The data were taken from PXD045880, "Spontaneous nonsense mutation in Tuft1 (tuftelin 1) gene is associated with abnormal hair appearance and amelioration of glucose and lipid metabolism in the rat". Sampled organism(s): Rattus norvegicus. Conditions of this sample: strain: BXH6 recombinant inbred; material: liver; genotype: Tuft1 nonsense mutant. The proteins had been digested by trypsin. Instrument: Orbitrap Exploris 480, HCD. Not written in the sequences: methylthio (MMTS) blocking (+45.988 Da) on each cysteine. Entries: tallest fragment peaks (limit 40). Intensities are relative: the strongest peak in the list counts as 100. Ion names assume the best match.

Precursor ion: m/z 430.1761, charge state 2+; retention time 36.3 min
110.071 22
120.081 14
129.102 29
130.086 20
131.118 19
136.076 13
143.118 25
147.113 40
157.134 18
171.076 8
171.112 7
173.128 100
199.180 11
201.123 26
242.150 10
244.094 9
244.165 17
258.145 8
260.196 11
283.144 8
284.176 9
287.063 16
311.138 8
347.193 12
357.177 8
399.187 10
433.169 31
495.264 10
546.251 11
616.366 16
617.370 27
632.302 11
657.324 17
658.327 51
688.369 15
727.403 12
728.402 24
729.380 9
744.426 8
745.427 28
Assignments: y1 = 147.11, y2 = 284.18, y3 = 433.17, y4 = 546.25, y1-18 = 129.10, y1-17 = 130.09, a2 = 171.08, imm. H = 110.07
Potential peptides:
* (-17.03)-QSDICHK [confident, 99%]
PTMs: cyclisation to pyroglutamate on the N-terminus
Chemical formula: C34H54N10O12S2
Share of listed intensity explained: 23%
Cleavages seen: 4 of 6
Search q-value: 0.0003
Source protein: ATP-binding cassette sub-family G member 5 (Abcg5, Q99PE7)
Species: Rattus norvegicus
Observed mass: 858.338 Da
Order not shown by the fragments: Q1-D3